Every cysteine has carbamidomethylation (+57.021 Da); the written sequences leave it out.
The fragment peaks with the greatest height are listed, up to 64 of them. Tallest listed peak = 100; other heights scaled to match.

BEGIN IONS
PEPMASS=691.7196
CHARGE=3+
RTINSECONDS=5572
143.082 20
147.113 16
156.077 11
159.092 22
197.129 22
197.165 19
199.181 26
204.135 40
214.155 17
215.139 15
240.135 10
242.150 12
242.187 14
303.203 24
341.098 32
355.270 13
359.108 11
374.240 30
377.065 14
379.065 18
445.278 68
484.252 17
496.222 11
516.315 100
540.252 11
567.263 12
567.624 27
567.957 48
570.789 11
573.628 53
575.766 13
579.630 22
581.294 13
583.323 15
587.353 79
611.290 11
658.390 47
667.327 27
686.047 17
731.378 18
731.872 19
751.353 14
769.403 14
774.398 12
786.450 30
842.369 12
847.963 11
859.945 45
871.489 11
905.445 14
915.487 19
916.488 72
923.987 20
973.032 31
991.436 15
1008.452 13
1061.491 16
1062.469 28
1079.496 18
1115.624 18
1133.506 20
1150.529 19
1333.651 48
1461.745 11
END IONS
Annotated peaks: y1 at 147.113; immonium W at 159.092; b2 at 242.187; b3 at 355.270; y10++ at 667.327; prec-NH3+++ at 686.047; y11++ at 731.378; y6 at 774.398; y14++ at 859.945; y7 at 905.445; y15++ at 916.488; y16++ at 973.032; y10 at 1333.651; y11 at 1461.745
Call: KLIGSIKPW(+31.99)LMEQLQEK
Estimated probability: 0.75
Other candidates: KLIGSIKPWLM(+31.99)EQLQEK (0.10)
The doubt is over which residue is modified.
Protein: 5'-3' exoribonuclease 1 (XRN1, P22147)
Organism: Saccharomyces cerevisiae
Measured neutral mass: 2072.137 Da

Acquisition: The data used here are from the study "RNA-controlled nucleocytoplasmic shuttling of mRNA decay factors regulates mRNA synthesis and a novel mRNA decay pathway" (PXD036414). The specimen is from Saccharomyces cerevisiae. Experimental condition: treatment: anti-FLAG pull-down (bait Xrn1-FLAG); extract: SDS-PAGE in-gel tryptic digest. For digestion, trypsin was used. Spectra from Q Exactive, fragmentation method HCD.